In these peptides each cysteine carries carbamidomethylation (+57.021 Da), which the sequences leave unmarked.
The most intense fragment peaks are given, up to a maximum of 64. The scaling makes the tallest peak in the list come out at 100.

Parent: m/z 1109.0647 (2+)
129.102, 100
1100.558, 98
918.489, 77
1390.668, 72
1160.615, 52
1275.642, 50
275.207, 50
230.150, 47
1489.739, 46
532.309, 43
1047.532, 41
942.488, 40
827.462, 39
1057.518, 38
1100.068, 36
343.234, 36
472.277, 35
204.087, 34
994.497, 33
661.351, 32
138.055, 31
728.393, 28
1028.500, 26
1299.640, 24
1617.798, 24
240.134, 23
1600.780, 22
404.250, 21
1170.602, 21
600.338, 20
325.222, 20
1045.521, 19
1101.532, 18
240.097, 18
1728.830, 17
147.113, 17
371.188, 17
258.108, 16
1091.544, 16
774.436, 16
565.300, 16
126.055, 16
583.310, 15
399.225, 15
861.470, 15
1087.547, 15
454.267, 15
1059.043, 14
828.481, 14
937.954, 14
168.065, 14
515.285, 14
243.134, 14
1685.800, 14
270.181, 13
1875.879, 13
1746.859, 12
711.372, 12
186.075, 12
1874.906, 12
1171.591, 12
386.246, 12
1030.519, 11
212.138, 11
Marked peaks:
y1 +K 147.113
y2 +K 275.207
y3 +E 404.250
y4 +Q 532.309
y5 +E 661.351
y6 +L 774.436
y7 +S 861.470
y8 +G 918.489
y9 +E 1047.532
y10 +L 1160.615
y11 +D 1275.642
y12 +D 1390.668
y13 +V 1489.739
y14 +Q 1617.798
y16 +EQ 1874.906
y16^2 937.954
y17^2 +L 994.497
b2 +TK 230.150
b3 +L 343.234
b4 +E 472.277
b5 +Q 600.338
b6 +Q 728.393
b7 +V 827.462
b8 +D 942.488
b9 +D 1057.518
b10 +L 1170.602
b11 +E 1299.640
y1-18 129.102
y4-17 515.285
y14-17 1600.780
y15-17 1728.830
b2-18 212.138
b3-18 325.222
b4-18 454.267
b5-17 583.310
b6-17 711.372
parent-18^2 1100.068
parent-17^2 1100.558
int. EQ-18 240.097
int. LE 243.134
int. EQ 258.108
Top hit: TKLEQQVDDLEGSLEQEKK
ID confidence: very strong, 99%
PTMs: none
Molecular formula: C93H157N25O37
Calculated monoisotopic mass: 2216.1172 Da
Precursor error: -1.1 ppm
Explained intensity: 78%
Backbone bonds with an ion: 17 of 18
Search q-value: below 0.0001
Residues whose order the peaks leave open: T1-K2

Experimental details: Organism of origin: Mus musculus. The sample: genotype: wild type; material: skeletal muscle; extract: integral membrane fraction (carbonate-extracted); time: adult. Proteolytic enzyme: trypsin.